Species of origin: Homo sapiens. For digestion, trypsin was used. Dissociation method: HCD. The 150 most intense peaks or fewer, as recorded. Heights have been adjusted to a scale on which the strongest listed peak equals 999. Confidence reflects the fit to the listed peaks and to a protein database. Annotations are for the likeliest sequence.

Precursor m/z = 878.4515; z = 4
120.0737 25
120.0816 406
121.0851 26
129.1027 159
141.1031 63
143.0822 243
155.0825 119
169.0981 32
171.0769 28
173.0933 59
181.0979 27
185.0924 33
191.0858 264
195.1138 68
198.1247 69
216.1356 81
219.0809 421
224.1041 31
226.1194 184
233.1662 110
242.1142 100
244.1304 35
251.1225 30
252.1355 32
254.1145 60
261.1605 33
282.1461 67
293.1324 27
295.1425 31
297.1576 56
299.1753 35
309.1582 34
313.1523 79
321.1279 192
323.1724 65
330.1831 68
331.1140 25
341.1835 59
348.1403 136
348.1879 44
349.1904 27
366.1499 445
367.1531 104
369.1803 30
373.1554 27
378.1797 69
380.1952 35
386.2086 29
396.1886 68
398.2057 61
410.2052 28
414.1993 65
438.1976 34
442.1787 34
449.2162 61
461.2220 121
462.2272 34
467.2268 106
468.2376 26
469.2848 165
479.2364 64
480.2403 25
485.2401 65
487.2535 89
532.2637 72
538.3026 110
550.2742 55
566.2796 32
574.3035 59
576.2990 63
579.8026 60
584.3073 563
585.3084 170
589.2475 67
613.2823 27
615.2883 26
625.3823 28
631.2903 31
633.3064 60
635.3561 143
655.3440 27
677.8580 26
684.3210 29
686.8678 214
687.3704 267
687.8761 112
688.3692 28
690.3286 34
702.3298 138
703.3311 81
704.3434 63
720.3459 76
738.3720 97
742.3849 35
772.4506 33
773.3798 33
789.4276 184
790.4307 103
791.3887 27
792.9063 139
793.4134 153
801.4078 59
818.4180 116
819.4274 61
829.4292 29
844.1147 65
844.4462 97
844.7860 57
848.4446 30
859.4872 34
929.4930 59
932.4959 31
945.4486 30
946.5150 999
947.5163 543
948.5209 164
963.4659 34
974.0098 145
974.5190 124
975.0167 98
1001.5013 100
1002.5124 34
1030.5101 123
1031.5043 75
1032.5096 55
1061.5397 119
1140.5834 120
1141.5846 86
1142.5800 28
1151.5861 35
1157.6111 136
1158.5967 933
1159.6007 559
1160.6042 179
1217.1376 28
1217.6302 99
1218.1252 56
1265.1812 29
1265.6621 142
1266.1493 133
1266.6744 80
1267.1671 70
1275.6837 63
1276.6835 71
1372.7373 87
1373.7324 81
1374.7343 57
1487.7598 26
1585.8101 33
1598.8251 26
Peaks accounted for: y4 = 469.28, y5 = 625.38, y6 = 772.45, y7 = 859.49, y8 = 946.52, y9 = 1061.54, y10 = 1158.60, y10(2+) = 579.80, y12(2+) = 687.37, y14 = 1598.83, y15(2+) = 848.44, y18(2+) = 974.01, y23(2+) = 1217.14, y24(2+) = 1265.66, y24(3+) = 844.11, b2 = 219.08, b3 = 366.15, b4 = 479.24, y1-H2O = 129.10, y8-NH3 = 929.49, y10-H2O = 1140.58, y13-H2O(2+) = 742.38, b3-H2O = 348.14, b4-H2O = 461.22, b7-H2O = 720.35, b8-H2O = 791.39, b10-H2O = 963.47, a2 = 191.09, int(AP-CO) = 141.10, int(AA) = 143.08, int(PG) = 155.08, int(AP) = 169.10, int(TA) = 173.09, int(PS) = 185.09, int(PP) = 195.11, int(PQ-CO) = 198.12, int(SK) = 216.14, int(PQ) = 226.12, int(FL-CO) = 233.17, int(TAA) = 244.13, int(PGP) = 252.14, int(FL) = 261.16, int(PPS) = 282.15, int(PQS-H2O) = 295.14, int(PQS) = 313.15, int(PPQ) = 323.17, int(KPN[Deamidated]) = 341.18, int(PGPP) = 349.19, int(PPSS) = 369.18, int(PPQS) = 410.21, int(PSSSK) = 487.25, int(PPQSK) = 538.30, int(PGPPPQ) = 574.30, int(PPSSSK) = 584.31, int(PPPQSK) = 635.36, int(PN[Deamidated]SSFR) = 690.33, imm(F) = 120.08, imm(F)+i = 121.09, b3+i = 367.15, b4-H2O+i = 462.23, b4+i = 480.24, int(PPSSSK)+i = 585.31, y12(2+)+i = 687.88, y24(3+)+i = 844.45, y24(3+)+2i = 844.79, y8+i = 947.52, y8+2i = 948.52, y18(2+)+i = 974.52, y18(2+)+2i = 975.02, y10-H2O+i = 1141.58, y10-H2O+2i = 1142.58, y10+i = 1159.60, y10+2i = 1160.60
Proposed peptides:
#1 SMFLSTAATAPPSSSKPGPPPQSKPN[Deamidated]SSFRPPQK (0.90)
Modifications: deamidation on N26
Theoretical neutral mass: 3509.7613 Da
Error: +4.4 ppm
Intensity explained: 68%
From protein: Serine/threonine-protein kinase PAK 6 (PAK6, Q9NQU5)
Residues: 263-296
Taxon: Homo sapiens